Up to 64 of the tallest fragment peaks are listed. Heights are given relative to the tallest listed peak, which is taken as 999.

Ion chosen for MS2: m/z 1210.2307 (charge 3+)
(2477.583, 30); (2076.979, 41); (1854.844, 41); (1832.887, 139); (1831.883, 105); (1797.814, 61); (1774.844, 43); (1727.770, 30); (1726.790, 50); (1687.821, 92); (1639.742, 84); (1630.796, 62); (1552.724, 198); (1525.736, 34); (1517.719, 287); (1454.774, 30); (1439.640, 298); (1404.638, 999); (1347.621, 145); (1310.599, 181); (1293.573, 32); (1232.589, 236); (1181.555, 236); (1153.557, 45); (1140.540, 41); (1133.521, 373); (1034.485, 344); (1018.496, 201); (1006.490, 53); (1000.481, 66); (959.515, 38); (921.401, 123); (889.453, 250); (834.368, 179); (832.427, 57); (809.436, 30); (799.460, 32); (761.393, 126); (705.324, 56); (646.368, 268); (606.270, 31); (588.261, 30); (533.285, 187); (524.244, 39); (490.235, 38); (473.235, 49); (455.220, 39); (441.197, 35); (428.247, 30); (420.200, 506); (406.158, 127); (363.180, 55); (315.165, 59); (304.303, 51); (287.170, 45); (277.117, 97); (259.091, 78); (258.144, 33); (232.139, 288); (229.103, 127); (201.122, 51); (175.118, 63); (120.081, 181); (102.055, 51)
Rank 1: AFDRNTESLFEELSSAGSGLIGDVDEGADLLGMGR - 90%
Elemental formula: C153H242N42O58S; Precursor mass error: -8.2 ppm; Explained intensity: 91%; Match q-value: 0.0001; Protein: C-Jun-amino-terminal kinase-interacting protein 4 (SPAG9, O60271); Location: 374-408; Neutral mass: 3627.670 Da; Order not shown by the fragments: A1-R4, N5-T6
Annotated peaks:
(2477.583, 30) "unknown"; (2076.979, 41) "y22"; (1854.844, 41) "b17"; (1832.887, 139) "y19 isotope"; (1831.883, 105) "y19"; (1797.814, 61) "b16"; (1774.844, 43) "y18"; (1727.770, 30) "unknown"; (1726.790, 50) "b15"; (1687.821, 92) "y17"; (1639.742, 84) "b14"; (1630.796, 62) "y16"; (1552.724, 198) "b13"; (1525.736, 34) "unknown"; (1517.719, 287) "y15"; (1454.774, 30) "unknown"; (1439.640, 298) "b12"; (1404.638, 999) "y14"; (1347.621, 145) "y13"; (1310.599, 181) "b11"; (1293.573, 32) "b11-NH3"; (1232.589, 236) "y12"; (1181.555, 236) "b10"; (1153.557, 45) "a10"; (1140.540, 41) "unknown"; (1133.521, 373) "y11"; (1034.485, 344) "b9"; (1018.496, 201) "y10"; (1006.490, 53) "a9"; (1000.481, 66) "y10-H2O"; (959.515, 38) "unknown"; (921.401, 123) "b8"; (889.453, 250) "y9"; (834.368, 179) "b7"; (832.427, 57) "y8"; (809.436, 30) "unknown"; (799.460, 32) "unknown"; (761.393, 126) "y7"; (705.324, 56) "b6"; (646.368, 268) "y6"; (606.270, 31) "unknown"; (588.261, 30) "unknown"; (533.285, 187) "y5"; (524.244, 39) "unknown"; (490.235, 38) "b4"; (473.235, 49) "unknown"; (455.220, 39) "unknown"; (441.197, 35) "unknown"; (428.247, 30) "unknown"; (420.200, 506) "y4"; (406.158, 127) "int FEE"; (363.180, 55) "y3"; (315.165, 59) "int GSGL"; (304.303, 51) "unknown"; (287.170, 45) "unknown"; (277.117, 97) "int FE"; (259.091, 78) "int EE"; (258.144, 33) "int SGL"; (232.139, 288) "y2"; (229.103, 127) "unknown"; (201.122, 51) "int SL"; (175.118, 63) "y1"; (120.081, 181) "immonium F"; (102.055, 51) "immonium E"

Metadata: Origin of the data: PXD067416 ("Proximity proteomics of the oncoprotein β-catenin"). Material from Homo sapiens was analysed. Sample conditions: strain: HEK293T; material: cells, streptavidin pull-down of biotinylated proteins; treatment: biotin; dose: 500 µM biotin; time: 0.5 h biotin labelling; medium: DMEM with 10% fetal bovine serum. Protein digestion was performed with trypsin. Mass spectrometer LTQ Orbitrap Velos, fragmentation HCD.